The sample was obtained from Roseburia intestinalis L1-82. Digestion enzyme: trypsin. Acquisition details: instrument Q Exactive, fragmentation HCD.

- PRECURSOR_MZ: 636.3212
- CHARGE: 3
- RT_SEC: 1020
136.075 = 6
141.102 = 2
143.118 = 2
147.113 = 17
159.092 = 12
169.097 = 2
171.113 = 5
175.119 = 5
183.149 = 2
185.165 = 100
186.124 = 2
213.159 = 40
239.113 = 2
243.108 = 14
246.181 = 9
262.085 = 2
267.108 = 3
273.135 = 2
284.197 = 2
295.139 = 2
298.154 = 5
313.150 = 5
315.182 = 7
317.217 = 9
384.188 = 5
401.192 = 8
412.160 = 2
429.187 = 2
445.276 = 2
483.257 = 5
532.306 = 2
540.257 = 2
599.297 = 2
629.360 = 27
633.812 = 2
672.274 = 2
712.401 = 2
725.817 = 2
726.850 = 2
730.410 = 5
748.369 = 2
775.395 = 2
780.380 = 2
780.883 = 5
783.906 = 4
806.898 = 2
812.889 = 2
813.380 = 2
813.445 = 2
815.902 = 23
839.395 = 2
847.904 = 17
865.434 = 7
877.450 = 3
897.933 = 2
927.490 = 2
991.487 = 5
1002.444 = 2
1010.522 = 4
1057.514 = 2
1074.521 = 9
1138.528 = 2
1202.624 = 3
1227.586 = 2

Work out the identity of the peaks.
- y_1, 147.113
- y_2, 246.181
- y_3, 317.217
- y_4, 445.276
- y_5, 532.306
- y_6, 629.360
- y_6++, 315.182
- y_7, 730.410
- y_8, 877.450
- y_9, 991.487
- y_10, 1138.528
- y_11++, 633.812
- y_12++, 726.850
- y_15++, 847.904
- b_2, 213.159
- b_3, 284.197
- y_7-H2O, 712.401
- y_8-CH4SO, 813.445
- y_9-CH4SO, 927.490
- y_10-CH4SO, 1074.521
- y_11-CH4SO, 1202.624
- y_15-CH4SO++, 815.902
- y_15-NH3++, 839.395
- a_2, 185.165
- internal VA-CO, 143.118
- internal VA, 171.113
- internal AGN, 243.108
- internal M[+15.9949]N, 262.085
- internal PSQ-H2O, 295.139
- internal PSQ, 313.150
- internal PSQA, 384.188
- internal AGNW, 429.187
- internal PSQAV, 483.257
- imm(W), 159.092

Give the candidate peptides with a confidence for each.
{"IVAGNWKM[+15.9949]NM[+15.9949]TPSQAVK": "near certain"}

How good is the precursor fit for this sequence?
With a calculated m/z of 636.3220, the error comes to -1.2 ppm.